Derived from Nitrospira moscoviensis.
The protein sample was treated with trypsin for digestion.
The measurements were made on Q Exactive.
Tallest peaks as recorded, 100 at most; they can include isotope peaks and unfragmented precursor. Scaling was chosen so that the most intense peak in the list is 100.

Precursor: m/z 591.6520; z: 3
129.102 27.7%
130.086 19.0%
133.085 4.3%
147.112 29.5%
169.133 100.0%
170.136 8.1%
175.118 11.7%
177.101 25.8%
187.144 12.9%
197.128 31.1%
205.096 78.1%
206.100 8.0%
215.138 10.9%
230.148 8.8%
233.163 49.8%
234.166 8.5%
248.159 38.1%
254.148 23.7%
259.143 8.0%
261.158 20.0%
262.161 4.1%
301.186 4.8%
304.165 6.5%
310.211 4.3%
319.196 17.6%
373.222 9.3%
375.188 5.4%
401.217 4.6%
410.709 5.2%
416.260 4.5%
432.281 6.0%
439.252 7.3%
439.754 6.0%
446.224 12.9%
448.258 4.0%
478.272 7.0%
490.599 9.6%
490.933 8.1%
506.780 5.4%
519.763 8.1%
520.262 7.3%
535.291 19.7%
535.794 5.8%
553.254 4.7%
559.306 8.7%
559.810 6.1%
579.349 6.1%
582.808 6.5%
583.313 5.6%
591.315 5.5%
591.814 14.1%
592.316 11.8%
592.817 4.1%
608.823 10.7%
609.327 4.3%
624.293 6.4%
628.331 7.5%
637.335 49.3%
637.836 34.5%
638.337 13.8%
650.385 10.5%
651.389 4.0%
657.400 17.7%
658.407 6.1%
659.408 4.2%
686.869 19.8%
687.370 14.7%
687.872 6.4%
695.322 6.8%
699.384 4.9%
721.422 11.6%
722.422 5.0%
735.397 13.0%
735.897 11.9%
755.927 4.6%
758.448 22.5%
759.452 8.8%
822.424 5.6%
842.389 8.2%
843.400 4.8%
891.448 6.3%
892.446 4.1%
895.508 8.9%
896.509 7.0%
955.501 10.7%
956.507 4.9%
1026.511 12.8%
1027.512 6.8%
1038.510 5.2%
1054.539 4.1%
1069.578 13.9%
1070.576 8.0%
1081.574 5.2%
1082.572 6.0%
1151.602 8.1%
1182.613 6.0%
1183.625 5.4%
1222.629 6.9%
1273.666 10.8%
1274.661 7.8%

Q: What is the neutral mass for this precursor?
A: That works out to 1771.934 Da: (m/z − 1.00728) × 3.

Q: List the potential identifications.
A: FGVPVGFGGPHAAFLATK (confidence 99%)

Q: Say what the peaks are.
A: y1 +K at 147.112; y2 +T at 248.159; y3 +A at 319.196; y4 +L at 432.281; y5 +F at 579.349; y6 +A at 650.385; y7 +A at 721.422; y9(2+) +PH at 478.272; y10(2+) +G at 506.780; y11 +G at 1069.578; y11(2+) at 535.291; y12(2+) +F at 608.823; y13 +G at 1273.666; y13(2+) at 637.335; y14(2+) +V at 686.869; y15(2+) +P at 735.397; y15(3+) at 490.599; b2 +FG at 205.096; b3 +V at 304.165; b4 +P at 401.217; y1-18 at 129.102; y1-17 at 130.086; y2-18 at 230.148; y3-18 at 301.186; y13-18(2+) at 628.331; a2 at 177.101; a4 at 373.222; VP-28 internal at 169.133; VP internal at 197.128; GVP internal at 254.148; VP-28 internal+i at 170.136; b2+i at 206.100; y15(3+)+i at 490.933; y11(2+)+i at 535.794; y12(2+)+i at 609.327; y13(2+)+i at 637.836; y13(2+)+2i at 638.337; y6+i at 651.389; y14(2+)+i at 687.370; y14(2+)+2i at 687.872; y7+i at 722.422; y15(2+)+i at 735.897; y11+i at 1070.576; y13+i at 1274.661
Probably co-isolated: FLLTLTGEHTGALGAIR, 3+, precursor 590.67. Ions: y1 at 175.118; b2 at 261.158; y4 at 416.260; y7 at 657.400; y8 at 758.448; y9 at 895.508; y11 at 1081.574; y12 at 1182.613